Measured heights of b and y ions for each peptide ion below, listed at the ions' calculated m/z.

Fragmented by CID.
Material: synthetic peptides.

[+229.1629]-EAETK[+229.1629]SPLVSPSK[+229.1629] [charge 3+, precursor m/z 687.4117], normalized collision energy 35
<peaks>
(359.21,10) b1+
(376.28,11) y1+
(430.25,5) b2+
(463.31,6) y2+
(509.30,27) b5++
(552.82,52) b6++
(559.29,16) b3+
(560.36,63) y3+
(601.35,8) b7++
(647.39,74) y4+
(657.89,100) b8++
(660.34,5) b4+
(700.95,6) y9++
(707.42,74) b9++
(746.46,32) y5+
(751.47,74) y10++
(799.46,2) b11++
(815.99,9) y11++
(842.98,5) b12++
(851.51,28) y12++
(859.55,6) y6+
(956.60,29) y7+
(1017.60,3) b5+
(1043.63,10) y8+
(1104.63,5) b6+
(1314.77,2) b8+
(1413.84,4) b9+
(1500.87,2) b10+
(1501.94,1) y10+
</peaks>

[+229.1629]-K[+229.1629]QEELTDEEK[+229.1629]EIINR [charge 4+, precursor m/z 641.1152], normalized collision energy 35
<peaks>
(289.16,2) y2+
(294.22,8) b1++
(358.25,6) b2++
(402.25,6) y3+
(422.77,16) b3++
(458.92,2) y9+++
(487.29,43) b4++
(492.60,4) y10+++
(501.32,24) y6++
(515.33,16) y4+
(530.30,6) y11+++
(543.83,12) b5++
(565.84,33) y7++
(587.43,6) b1+
(594.36,12) b6++
(616.32,10) y13+++
(630.36,90) y8++
(651.87,88) b7++
(683.04,100) b11+++
(687.87,8) y9++
(715.49,4) b2+
(716.39,22) b8++
(720.74,57) b12+++
(738.40,16) y10++
(758.43,37) b13+++
(780.91,22) b9++
(794.94,20) y11++
(796.45,96) b14+++
(844.53,2) b3+
(859.46,18) y12++
(923.98,4) y13++
(973.57,2) b4+
(988.01,6) y14++
(1086.66,2) b5+
</peaks>

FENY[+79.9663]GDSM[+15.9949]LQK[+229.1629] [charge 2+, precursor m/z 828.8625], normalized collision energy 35
<peaks>
(277.12,3) b2+
(376.28,90) y1+
(391.16,8) b3+
(504.33,52) y2+
(512.27,2) y7++
(617.42,72) y3+
(633.79,7) y8++
(634.19,42) b4+
(691.21,100) b5+
(755.33,22) y10++
(764.45,63) y4+
(806.24,60) b6+
(851.49,51) y5+
(893.27,6) b7+
(966.51,22) y6+
(1023.53,80) y7+
(1040.31,15) b8+
(1153.39,20) b9+
(1266.56,19) y8+
(1281.45,46) b10+
(1380.61,8) y9+
</peaks>

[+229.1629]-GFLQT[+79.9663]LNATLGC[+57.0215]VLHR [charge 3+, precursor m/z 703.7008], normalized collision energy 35
<peaks>
(262.67,1) y4++
(287.19,3) b1+
(312.18,17) y2+
(342.68,5) y5++
(371.19,9) y6++
(425.26,18) y3+
(427.74,18) y7++
(434.26,10) b2+
(478.26,16) y8++
(513.78,22) y9++
(524.33,14) y4+
(547.34,26) b3+
(570.80,74) y10++
(627.34,41) y11++
(675.40,81) b4+
(684.36,31) y5+
(717.85,2) y12++
(741.38,100) y6+
(781.88,4) y13++
(838.42,3) y14++
(854.47,52) y7+
(856.42,12) b5+
(911.96,4) y15++
(955.51,41) y8+
(967.99,13) b15++
(969.50,9) b6+
(1026.55,21) y9+
(1083.54,9) b7+
(1140.59,16) y10+
(1154.58,7) b8+
(1253.68,2) y11+
(1368.71,1) b10+
</peaks>

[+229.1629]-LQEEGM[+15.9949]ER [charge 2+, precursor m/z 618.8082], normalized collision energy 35
<peaks>
(508.22,33) y4+
(600.36,67) b3+
(729.40,100) b4+
(1062.50,33) b7+
</peaks>

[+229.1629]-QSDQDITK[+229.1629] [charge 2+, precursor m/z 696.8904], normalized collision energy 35
<peaks>
(358.23,20) b1+
(376.28,25) y1+
(417.25,3) y5++
(445.26,8) b2+
(477.32,26) y2+
(560.29,100) b3+
(590.41,95) y3+
(705.43,7) y4+
(803.37,95) b5+
(833.49,58) y5+
(916.46,13) b6+
(948.52,9) y6+
(1017.51,9) b7+
(1035.55,33) y7+
</peaks>

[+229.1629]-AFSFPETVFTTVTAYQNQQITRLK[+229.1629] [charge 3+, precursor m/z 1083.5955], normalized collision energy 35
<peaks>
(373.76,2) y4++
(376.28,11) y1+
(430.30,2) y5++
(448.28,9) b2+
(489.36,7) y2+
(535.31,14) b3+
(558.36,2) y7++
(615.38,4) y8++
(645.46,5) y3+
(682.38,32) b4+
(746.51,10) y4+
(760.94,8) y10++
(779.43,2) b5+
(796.46,9) y11++
(846.98,9) y12++
(859.59,8) y5+
(896.52,10) y13++
(908.47,11) b6+
(947.04,13) y14++
(987.65,11) y6+
(997.57,6) y15++
(1009.52,13) b7+
(1071.10,14) y16++
(1108.59,16) b8+
(1115.71,6) y7+
(1120.63,6) y17++
(1171.16,15) y18++
(1229.75,10) y8+
(1235.68,6) y19++
(1255.66,10) b9+
(1284.21,100) y20++
(1356.70,7) b10+
(1357.81,32) y9+
(1380.71,19) b22++
(1401.26,26) y22++
(1437.26,22) b23++
(1457.75,3) b11+
(1474.79,33) y23++
(1520.87,17) y10+
(1556.82,3) b12+
(1591.91,8) y11+
(1657.87,4) b13+
(1692.96,18) y12+
(1728.90,3) b14+
(1792.03,6) y13+
(1891.97,1) b15+
(1893.08,7) y14+
(1994.12,3) y15+
</peaks>

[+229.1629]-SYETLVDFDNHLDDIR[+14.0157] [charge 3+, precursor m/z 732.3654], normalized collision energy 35
<peaks>
(302.22,27) y2+
(417.25,1) y3+
(448.73,2) y7++
(532.27,2) y4+
(579.78,5) y9++
(609.31,2) b3+
(645.36,4) y5+
(710.36,4) b4+
(775.87,7) b11++
(782.42,1) y6+
(823.44,4) b5+
(832.41,4) b12++
(858.42,1) y14++
(889.93,6) b13++
(896.46,1) y7+
(922.51,3) b6+
(939.95,9) y15++
(947.44,100) b14++
(1003.98,1) b15++
(1011.49,2) y8+
(1037.54,8) b7+
(1184.60,1) b8+
(1273.58,2) y10+
(1299.63,3) b9+
(1413.67,2) b10+
</peaks>

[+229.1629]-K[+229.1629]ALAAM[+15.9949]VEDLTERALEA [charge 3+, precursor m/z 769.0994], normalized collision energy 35
<peaks>
(329.74,6) b2++
(386.28,18) b3++
(421.80,24) b4++
(457.32,24) b5++
(530.83,29) b6++
(559.32,18) y5+
(580.37,24) b7++
(644.89,35) b8++
(658.47,53) b2+
(688.36,18) y6+
(696.84,100) y12++
(702.40,82) b9++
(758.94,12) b10++
(789.41,24) y7+
(809.47,12) b11++
(842.59,18) b4+
(873.99,12) b12++
(902.49,47) y8+
(913.62,6) b5+
(952.04,12) b13++
(987.56,24) b14++
(1017.52,29) y9+
(1044.10,35) b15++
(1146.56,29) y10+
(1245.63,18) y11+
</peaks>

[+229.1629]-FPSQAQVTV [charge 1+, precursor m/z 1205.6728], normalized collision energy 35
<peaks>
(377.24,8) b1+
(474.29,1) b2+
(561.32,5) b3+
(689.38,21) b4+
(732.39,6) y7+
(760.42,26) b5+
(829.44,31) y8+
(888.48,80) b6+
(987.55,100) b7+
(1088.59,48) b8+
</peaks>

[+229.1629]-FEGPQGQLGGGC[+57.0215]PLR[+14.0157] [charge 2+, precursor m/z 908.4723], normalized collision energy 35
<peaks>
(302.22,2) y2+
(377.24,34) b1+
(399.27,7) y3+
(486.26,1) y9++
(506.28,90) b2+
(514.77,2) y10++
(559.30,4) y4+
(563.30,27) b3+
(578.80,1) y11++
(616.32,8) y5+
(627.32,5) y12++
(655.84,3) y13++
(660.36,5) b4+
(673.35,13) y6+
(720.36,3) y14++
(730.37,51) y7+
(788.41,36) b5+
(843.45,31) y8+
(845.44,21) b6+
(971.51,12) y9+
(973.49,50) b7+
(1028.53,35) y10+
(1086.58,39) b8+
(1143.60,19) b9+
(1156.59,6) y11+
(1200.62,12) b10+
(1253.64,40) y12+
(1257.64,11) b11+
(1310.66,100) y13+
(1417.67,28) b12+
(1439.71,34) y14+
(1514.73,2) b13+
(1627.81,13) b14+
</peaks>

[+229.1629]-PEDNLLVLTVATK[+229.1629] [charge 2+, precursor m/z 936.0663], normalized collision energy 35
<peaks>
(376.28,22) y1+
(456.27,19) b2+
(477.32,29) y2+
(548.36,46) y3+
(571.29,100) b3+
(593.90,1) y9++
(647.43,21) y4+
(685.34,26) b4+
(748.48,46) y5+
(798.42,40) b5+
(861.56,70) y6+
(911.50,71) b6+
(960.63,37) y7+
(1010.57,73) b7+
(1073.71,30) y8+
(1123.66,39) b8+
(1186.80,10) y9+
(1224.70,15) b9+
(1300.84,80) y10+
(1323.77,5) b10+
(1394.81,16) b11+
(1415.87,13) y11+
(1495.86,5) b12+
(1544.91,1) y12+
</peaks>

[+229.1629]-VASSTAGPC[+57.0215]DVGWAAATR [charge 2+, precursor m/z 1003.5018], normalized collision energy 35
<peaks>
(329.24,11) b1+
(347.20,2) y3+
(400.28,14) b2+
(418.24,4) y4+
(487.31,11) b3+
(489.28,5) y5+
(574.34,11) b4+
(675.36,24) y6+
(732.38,18) y7+
(746.42,28) b6+
(803.45,23) b7+
(831.45,100) y8+
(900.50,2) b8+
(946.47,4) y9+
(1060.53,5) b9+
(1106.50,2) y10+
(1175.56,67) b10+
(1203.56,24) y11+
(1260.58,55) y12+
(1274.62,11) b11+
(1331.62,32) y13+
(1432.66,13) y14+
(1517.73,4) b13+
(1519.70,11) y15+
(1588.76,6) b14+
(1606.73,14) y16+
(1659.80,4) b15+
(1677.76,21) y17+
(1730.84,2) b16+
(1831.88,2) b17+
</peaks>

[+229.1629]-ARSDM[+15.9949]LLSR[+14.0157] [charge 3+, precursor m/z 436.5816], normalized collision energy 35
<peaks>
(189.13,4) y1+
(229.16,3) b2++
(272.67,3) b3++
(276.17,5) y2+
(301.21,1) b1+
(330.19,100) b4++
(382.70,2) y6++
(389.25,11) y3+
(403.71,10) b5++
(460.25,2) b6++
(502.33,9) y4+
(516.79,5) b7++
(544.34,4) b3+
(560.31,4) b8++
(649.37,16) y5+
(659.37,1) b4+
</peaks>